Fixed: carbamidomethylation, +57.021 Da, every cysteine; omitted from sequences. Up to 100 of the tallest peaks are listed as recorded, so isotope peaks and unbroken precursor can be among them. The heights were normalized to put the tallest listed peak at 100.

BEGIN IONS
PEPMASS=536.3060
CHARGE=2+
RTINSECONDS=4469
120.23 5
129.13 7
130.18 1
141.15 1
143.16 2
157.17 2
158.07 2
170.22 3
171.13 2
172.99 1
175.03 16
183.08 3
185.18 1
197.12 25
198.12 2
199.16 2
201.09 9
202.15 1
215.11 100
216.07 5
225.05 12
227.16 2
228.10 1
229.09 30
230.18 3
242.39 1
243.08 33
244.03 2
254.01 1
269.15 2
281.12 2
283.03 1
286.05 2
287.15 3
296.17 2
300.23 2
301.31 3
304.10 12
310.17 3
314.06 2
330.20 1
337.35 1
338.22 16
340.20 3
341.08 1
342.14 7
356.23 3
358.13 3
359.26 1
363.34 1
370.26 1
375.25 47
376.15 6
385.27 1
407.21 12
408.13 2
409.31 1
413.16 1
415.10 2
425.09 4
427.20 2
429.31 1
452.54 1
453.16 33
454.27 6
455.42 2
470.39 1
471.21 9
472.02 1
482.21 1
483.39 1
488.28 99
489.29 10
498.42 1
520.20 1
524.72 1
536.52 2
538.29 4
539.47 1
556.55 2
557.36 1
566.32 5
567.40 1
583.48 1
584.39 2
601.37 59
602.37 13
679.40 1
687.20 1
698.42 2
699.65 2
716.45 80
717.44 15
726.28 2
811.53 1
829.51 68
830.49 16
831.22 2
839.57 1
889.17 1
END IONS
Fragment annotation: y1+ +R = 175.03, y2+ +E = 304.10, y3+ +A = 375.25, y4+ +L = 488.28, y5+ +I = 601.37, y5++ = 301.31, y6+ +D = 716.45, y7+ +L = 829.51, b2+ +EI = 243.08, b3+ +L = 356.23, b4+ +D = 471.21, y2-NH3+ = 287.15, y3-NH3+ = 358.13, y6-H2O+ = 698.42, b2-H2O+ = 225.05, b3-H2O+ = 338.22, b4-H2O+ = 453.16, b5-H2O+ = 566.32, a2+ = 215.11, y3-NH3+ isotope = 359.26, y3+ isotope = 376.15, b4+ isotope = 472.02, y4+ isotope = 489.29, b5-H2O+ isotope = 567.40, y5+ isotope = 602.37, y6+ isotope = 717.44, y7+ isotope = 830.49
Leading candidate: EILDILAER
P(correct): 0.99
PTMs: none; Theoretical neutral mass: 1070.5972 Da; Mass error: +0.3 ppm; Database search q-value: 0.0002; Measured neutral mass: 1070.597 Da; Residues the ladder does not order: E1-I2

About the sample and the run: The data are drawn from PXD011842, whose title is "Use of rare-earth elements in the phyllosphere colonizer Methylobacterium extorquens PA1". The sample under study is from Methylorubrum extorquens PA1. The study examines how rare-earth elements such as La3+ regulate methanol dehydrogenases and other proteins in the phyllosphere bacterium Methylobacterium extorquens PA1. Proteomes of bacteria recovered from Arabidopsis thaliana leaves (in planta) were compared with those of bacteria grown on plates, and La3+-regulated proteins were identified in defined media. Experimental condition: strain: PA1; material: bacterial cells. The proteins underwent trypsin digestion. Recorded with HCD fragmentation (instrument: Orbitrap Fusion). The fragment scans are low resolution (about ±0.5 m/z).